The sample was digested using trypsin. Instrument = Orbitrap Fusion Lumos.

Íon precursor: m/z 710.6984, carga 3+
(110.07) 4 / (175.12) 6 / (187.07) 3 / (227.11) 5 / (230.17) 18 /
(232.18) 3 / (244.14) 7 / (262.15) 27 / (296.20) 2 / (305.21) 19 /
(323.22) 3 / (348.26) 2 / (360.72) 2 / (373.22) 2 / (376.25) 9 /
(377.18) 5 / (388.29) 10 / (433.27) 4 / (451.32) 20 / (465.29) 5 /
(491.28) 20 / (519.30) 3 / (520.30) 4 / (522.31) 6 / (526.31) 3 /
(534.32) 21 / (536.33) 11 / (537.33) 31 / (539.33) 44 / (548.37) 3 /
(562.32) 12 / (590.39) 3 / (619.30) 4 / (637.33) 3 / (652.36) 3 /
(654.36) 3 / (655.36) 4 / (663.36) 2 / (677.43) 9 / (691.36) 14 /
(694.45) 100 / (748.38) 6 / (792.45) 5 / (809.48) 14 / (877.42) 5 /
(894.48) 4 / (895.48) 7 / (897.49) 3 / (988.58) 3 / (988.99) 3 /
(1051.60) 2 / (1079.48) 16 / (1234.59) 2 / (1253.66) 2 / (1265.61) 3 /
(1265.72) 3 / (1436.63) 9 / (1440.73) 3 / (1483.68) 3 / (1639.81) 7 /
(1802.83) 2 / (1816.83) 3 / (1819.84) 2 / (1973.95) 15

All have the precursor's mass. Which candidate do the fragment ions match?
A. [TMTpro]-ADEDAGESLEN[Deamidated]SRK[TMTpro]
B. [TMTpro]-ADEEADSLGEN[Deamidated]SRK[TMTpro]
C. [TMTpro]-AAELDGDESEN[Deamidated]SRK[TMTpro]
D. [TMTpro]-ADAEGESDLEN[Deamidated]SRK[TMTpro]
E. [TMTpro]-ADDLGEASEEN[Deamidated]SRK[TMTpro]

D = [TMTpro]-ADAEGESDLEN[Deamidated]SRK[TMTpro]. Matches (b and y ions) = 10 for A, 8 for B, 5 for C, 15 for D and 7 for E.

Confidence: high, 99%
Annotation: 187.07 -> internal-DA, 244.14 -> internal-SR, 305.21 -> cleaved tag, 348.26 -> a1+, 376.25 -> b1+, 451.32 -> y1+, 491.28 -> b2+, 526.31 -> y6++, 534.32 -> a3+, 562.32 -> b3+, 590.39 -> y2-NH3+, 663.36 -> a4+, 677.43 -> y3-NH3+, 691.36 -> b4+, 694.45 -> y3+, 748.38 -> b5+, 792.45 -> y4-NH3+, 809.48 -> y4+, 877.42 -> b6+, 1051.60 -> y6+, 1079.48 -> b8+, 1253.66 -> y8+, 1436.63 -> b11+, 1639.81 -> y12+